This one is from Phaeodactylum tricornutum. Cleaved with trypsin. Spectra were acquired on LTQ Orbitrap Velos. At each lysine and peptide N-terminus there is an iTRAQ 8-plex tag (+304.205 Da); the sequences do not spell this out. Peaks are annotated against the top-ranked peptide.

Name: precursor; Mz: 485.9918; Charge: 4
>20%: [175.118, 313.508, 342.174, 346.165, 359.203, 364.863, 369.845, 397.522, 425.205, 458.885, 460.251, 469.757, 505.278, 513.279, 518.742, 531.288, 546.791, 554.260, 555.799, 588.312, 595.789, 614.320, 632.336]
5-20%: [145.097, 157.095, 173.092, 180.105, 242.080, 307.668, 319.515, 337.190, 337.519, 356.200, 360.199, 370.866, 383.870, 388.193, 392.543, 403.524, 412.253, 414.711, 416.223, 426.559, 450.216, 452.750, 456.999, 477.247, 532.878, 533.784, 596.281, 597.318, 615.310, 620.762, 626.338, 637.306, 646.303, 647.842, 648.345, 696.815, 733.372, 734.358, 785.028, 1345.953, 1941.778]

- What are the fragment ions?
  AT-CO internal at 145.097 | VG internal at 157.095 | AT internal at 173.092 | y1 at 175.118 | y3^2 at 180.105 | y6-H2O^2 at 307.668 | y3-NH3 at 342.174 | b6^3 at 346.165 | y3 at 359.203 | b7^3 at 369.845 | b8^3 at 403.524 | b5-H3PO4^2 at 412.253 | y4 at 460.251 | b6-H3PO4^2 at 469.757 | b7-H3PO4^2 at 505.278 | y5-H2O at 513.279 | b6^2 at 518.742 | y5 at 531.288 | b7^2 at 554.260 | b8-H3PO4^2 at 555.799 | b8-H2O^2 at 595.789 | b8-NH3^2 at 596.281 | y6-H2O at 614.320 | y6-NH3 at 615.310 | y6 at 632.336 | b9-H2O^2 at 646.303 | y7 at 733.372

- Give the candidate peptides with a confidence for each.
  RVGS(ph)HDATTTATPSR
Chance of being right: 99%
Lower-ranked matches: none in contention

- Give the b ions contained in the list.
  b6, b7 and b8.

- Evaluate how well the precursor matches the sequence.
  Theoretical m/z = 485.9928, thus error = -2.0 ppm.